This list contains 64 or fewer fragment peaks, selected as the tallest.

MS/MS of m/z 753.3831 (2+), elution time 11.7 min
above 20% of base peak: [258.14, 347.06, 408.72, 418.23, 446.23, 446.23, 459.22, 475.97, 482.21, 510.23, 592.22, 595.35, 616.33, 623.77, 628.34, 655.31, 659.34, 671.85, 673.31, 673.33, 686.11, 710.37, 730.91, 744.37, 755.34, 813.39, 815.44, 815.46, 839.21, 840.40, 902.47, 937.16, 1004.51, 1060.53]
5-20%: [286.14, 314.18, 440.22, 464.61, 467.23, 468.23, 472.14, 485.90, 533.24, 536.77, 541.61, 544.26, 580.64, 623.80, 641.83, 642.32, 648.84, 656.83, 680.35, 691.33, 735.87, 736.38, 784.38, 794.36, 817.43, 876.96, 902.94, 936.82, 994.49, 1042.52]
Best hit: STSGIGTSPSQRSLQ
Confidence: highly likely
Other candidates: none
Modifications: none; Error: +2.3 ppm; Backbone bonds with an ion: 6 of 14; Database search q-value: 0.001; Protein's organism: Mus musculus
Fragment ions:
- 815.44: y7
- 902.47: y8
- 1060.53: y10
- 659.34: y13++
- 446.23: b5
- 691.33: b8
- 623.80: b13++
- 680.35: b14++
- 1042.52: y10-H2O
- 673.31: b8-H2O
- 744.37: p-H2O++
- 286.14: int. TSP

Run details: organism=Mus musculus. Sample details: material: kidney; extract: endogenous peptide extract. The spectra come from peptides that were not subjected to protease digestion. MS instrument: timsTOF HT.